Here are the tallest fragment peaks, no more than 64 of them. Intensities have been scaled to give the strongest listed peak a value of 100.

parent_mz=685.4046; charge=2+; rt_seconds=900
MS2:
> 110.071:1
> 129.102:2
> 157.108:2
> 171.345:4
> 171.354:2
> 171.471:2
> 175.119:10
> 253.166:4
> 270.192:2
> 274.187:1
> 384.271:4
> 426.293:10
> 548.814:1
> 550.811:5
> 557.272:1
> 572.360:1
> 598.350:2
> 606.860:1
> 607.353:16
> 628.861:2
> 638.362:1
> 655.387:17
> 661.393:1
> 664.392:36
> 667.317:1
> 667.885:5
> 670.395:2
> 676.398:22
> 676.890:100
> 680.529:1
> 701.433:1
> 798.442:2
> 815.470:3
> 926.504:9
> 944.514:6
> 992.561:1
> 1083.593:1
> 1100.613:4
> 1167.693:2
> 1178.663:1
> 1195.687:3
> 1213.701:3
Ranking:
1. LRRENQVLSVR, probability 0.99
Molecular formula: C57H104N22O17
Monoisotopic mass: 1368.7950 Da
Error: -0.2 ppm
Intensity explained: 66%
Bond coverage: 7 of 10
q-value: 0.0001
Protein: Bone marrow stromal antigen 2 (BST2, Q10589)
Residues: 137-147
Taxon: Homo sapiens
Measured neutral mass: 1368.795 Da
Fragment assignments:
- 676.890: precursor-NH3 2+
- 676.398: precursor-H2O 2+
- 426.293: b(3)
- 175.119: y(1)
- 926.504: y(8)-H2O
- 944.514: y(8)
- 550.811: y(9) 2+
- 253.166: b(2)-NH3
- 1100.613: y(9)
- 1195.687: b(10)
- 815.470: y(7)
- 1167.693: a(10)
- 270.192: b(2)
- 157.108: y(1)-H2O
- 598.350: b(10) 2+
- 628.861: y(10) 2+
- 798.442: y(7)-NH3
- 1178.663: b(10)-NH3
- 1083.593: y(9)-NH3
- 992.561: b(8)-NH3
- 548.814: b(9) 2+
- 274.187: y(2)
- 701.433: y(6)

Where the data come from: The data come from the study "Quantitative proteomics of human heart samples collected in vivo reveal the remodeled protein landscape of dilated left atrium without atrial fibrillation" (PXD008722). The sample comes from Homo sapiens. Recorded for this sample: material: right atrium biopsy; clinical group: mitral valve regurgitation; fraction: 2. Enzymatic digestion was performed using trypsin. Note that the data were acquired on Q Exactive with HCD fragmentation.